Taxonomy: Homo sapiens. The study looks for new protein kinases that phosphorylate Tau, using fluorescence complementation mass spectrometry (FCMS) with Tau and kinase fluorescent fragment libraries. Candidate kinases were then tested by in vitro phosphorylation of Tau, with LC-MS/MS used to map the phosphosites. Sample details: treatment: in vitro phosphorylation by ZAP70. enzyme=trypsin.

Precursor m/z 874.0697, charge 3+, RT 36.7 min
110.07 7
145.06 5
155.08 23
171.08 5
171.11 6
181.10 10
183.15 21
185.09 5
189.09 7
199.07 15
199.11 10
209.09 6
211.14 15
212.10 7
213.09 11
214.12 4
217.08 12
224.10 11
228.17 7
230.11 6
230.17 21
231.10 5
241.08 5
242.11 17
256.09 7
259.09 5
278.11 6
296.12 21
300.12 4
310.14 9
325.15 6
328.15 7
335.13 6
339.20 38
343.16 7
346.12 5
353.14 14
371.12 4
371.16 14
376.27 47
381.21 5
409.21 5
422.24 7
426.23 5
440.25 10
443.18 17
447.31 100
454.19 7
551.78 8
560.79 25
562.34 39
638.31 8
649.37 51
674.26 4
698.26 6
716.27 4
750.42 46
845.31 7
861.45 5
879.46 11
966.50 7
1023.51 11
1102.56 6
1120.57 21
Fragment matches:
m/z 376.27: y1
m/z 447.31: y2
m/z 562.34: y3
m/z 649.37: y4
m/z 750.42: y5
m/z 879.46: y6
m/z 966.50: y7
m/z 1023.51: y8
m/z 1120.57: y9
m/z 560.79: y9^2
m/z 217.08: b2
m/z 861.45: y6-H2O
m/z 1102.56: y9-H2O
m/z 551.78: y9-H2O^2
m/z 199.07: b2-H2O
m/z 296.12: b3-H2O
m/z 409.21: b4-H2O
m/z 638.31: b6-H2O
m/z 189.09: a2
m/z 145.06: int GS
m/z 155.08: int PG
m/z 171.11: int TP-CO
m/z 181.10: int TP-H2O
m/z 183.15: int PL-CO
m/z 185.09: int SP
m/z 199.11: int TP
m/z 211.14: int PL
m/z 212.10: int QT-H2O
m/z 213.09: int TE-H2O
m/z 224.10: int PGS-H2O
m/z 230.11: int QT
m/z 231.10: int TE
m/z 241.08: int EE-H2O
m/z 242.11: int PGS
m/z 259.09: int EE
m/z 310.14: int PTE-H2O
m/z 328.15: int PTE
m/z 339.20: int PLQ
m/z 346.12: int TED
m/z 371.16: int EPGS
m/z 426.23: int SPLQ
m/z 440.25: int PLQT
m/z 443.18: int PTED
m/z 230.17: whole tag
Assignment: ESPLQTPTEDGSEEPGSETSDAK(tmt)
Assignment confidence: fairly high, 90%
Calculated monoisotopic mass: 2619.1874 Da; Mass error: -0.1 ppm; Explained intensity: 86%; Cleavages seen: 10 of 22